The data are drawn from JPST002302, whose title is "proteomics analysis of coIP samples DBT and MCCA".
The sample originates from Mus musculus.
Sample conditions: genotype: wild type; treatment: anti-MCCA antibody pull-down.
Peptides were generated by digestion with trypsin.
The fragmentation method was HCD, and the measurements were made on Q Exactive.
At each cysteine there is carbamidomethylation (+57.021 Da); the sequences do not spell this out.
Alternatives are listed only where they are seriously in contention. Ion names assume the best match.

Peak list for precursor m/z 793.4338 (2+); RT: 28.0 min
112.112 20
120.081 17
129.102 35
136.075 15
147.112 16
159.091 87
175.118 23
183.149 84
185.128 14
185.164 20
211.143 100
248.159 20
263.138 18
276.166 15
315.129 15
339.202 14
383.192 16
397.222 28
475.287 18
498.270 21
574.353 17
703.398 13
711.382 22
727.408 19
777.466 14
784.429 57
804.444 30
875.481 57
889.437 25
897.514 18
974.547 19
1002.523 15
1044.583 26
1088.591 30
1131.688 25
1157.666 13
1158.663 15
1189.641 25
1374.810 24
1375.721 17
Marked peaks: 112.112 (a1) | 129.102 (y1-H2O) | 147.112 (y1) | 159.091 (imm(W)) | 183.149 (a2) | 211.143 (b2) | 248.159 (y2) | 397.222 (b3) | 475.287 (y4) | 498.270 (b4) | 574.353 (y5) | 703.398 (y6) | 711.382 (b6) | 784.429 (p-H2O²⁺) | 804.444 (y7) | 875.481 (y8) | 974.547 (y9) | 1088.591 (y10) | 1189.641 (y11) | 1375.721 (y12)
Candidates:
1. [Delta:H(2)C(2)]-LAWTNVATEVQVTK: 85%
2. other: 15%
Theoretical neutral mass: 1584.8512 Da; Share of listed intensity explained: 67%; Backbone bonds with an ion: 11 of 13